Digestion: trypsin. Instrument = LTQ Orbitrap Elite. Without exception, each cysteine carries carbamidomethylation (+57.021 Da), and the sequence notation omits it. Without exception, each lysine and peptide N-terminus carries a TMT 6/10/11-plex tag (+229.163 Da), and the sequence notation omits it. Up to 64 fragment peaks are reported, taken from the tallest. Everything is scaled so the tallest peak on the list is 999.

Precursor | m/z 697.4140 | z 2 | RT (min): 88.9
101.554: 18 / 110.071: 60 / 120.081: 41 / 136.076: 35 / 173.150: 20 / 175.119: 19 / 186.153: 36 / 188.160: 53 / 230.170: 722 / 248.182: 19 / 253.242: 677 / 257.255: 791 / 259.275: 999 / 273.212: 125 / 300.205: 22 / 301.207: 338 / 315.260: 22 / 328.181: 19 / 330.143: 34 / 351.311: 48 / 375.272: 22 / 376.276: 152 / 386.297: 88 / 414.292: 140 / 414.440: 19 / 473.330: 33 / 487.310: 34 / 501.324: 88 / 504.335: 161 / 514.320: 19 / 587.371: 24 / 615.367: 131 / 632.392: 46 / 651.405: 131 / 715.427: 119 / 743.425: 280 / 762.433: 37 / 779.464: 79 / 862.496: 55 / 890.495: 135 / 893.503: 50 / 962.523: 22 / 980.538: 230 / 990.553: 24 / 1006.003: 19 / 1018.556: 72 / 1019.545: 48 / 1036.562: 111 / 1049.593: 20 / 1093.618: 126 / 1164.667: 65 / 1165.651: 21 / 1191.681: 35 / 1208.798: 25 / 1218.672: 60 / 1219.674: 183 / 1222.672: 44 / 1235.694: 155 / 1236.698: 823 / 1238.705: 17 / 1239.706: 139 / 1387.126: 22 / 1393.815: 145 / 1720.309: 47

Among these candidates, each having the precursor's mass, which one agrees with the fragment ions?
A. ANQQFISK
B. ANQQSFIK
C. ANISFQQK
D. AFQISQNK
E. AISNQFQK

E. Matched b and y ions per candidate: 4 for A, 4 for B, 10 for C, 4 for D and 14 for E.

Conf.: 0.99
Peak identities: 120.081 (imm. F); 230.170 (intact tag); 273.212 (a1+); 301.207 (b1+); 330.143 (int SNQ); 376.276 (y1+); 386.297 (a2+); 414.292 (b2+); 473.330 (a3+); 487.310 (y2-NH3+); 501.324 (b3+); 504.335 (y2+); 587.371 (a4+); 615.367 (b4+); 651.405 (y3+); 715.427 (a5+); 743.425 (b5+); 762.433 (y4-NH3+); 779.464 (y4+); 862.496 (a6+); 890.495 (b6+); 893.503 (y5+); 962.523 (y6-H2O+); 980.538 (y6+); 990.553 (a7+); 1018.556 (b7+); 1093.618 (y7+); 1393.815 (parent+)